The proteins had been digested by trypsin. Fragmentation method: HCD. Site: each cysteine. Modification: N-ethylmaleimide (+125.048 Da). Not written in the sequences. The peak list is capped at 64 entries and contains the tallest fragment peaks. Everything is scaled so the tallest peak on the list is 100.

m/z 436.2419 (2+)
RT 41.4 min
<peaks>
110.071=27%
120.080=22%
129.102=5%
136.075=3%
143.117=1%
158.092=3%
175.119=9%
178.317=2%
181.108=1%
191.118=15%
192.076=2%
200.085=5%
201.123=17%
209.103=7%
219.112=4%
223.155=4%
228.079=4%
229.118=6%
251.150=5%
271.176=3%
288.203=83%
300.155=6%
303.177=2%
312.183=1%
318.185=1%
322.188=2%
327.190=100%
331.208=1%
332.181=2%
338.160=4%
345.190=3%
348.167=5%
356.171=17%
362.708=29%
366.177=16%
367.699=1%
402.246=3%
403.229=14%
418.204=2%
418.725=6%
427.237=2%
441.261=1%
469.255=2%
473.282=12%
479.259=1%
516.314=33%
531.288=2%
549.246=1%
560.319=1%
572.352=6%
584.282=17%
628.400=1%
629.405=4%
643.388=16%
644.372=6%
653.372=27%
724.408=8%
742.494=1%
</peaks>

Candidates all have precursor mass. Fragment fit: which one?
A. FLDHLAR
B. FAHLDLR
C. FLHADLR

Option B, FAHLDLR. Totals of matched b and y ions: 3 for A, 12 for B and 7 for C.

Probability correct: 99%
Annotated peaks: 327.190 is y5++, 288.203 is y2, 516.314 is y4, 362.708 is y6++, 653.372 is y5, 110.071 is immonium H, 120.080 is immonium F, 201.123 is internal LD-CO, 356.171 is b3, 584.282 is b5, 366.177 is internal HLD, 191.118 is a2, 403.229 is y3, 175.119 is y1, 724.408 is y6, 209.103 is internal AH, 229.118 is internal LD, 251.150 is internal HL, 223.155 is internal HL-CO, 219.112 is b2, 338.160 is b3-H2O, 271.176 is y2-NH3, 158.092 is y1-NH3, 427.237 is prec-H2O++, 322.188 is internal AHL, 469.255 is b4, 181.108 is internal AH-CO, 479.259 is internal HLDL, 318.185 is y5-H2O++, 441.261 is a4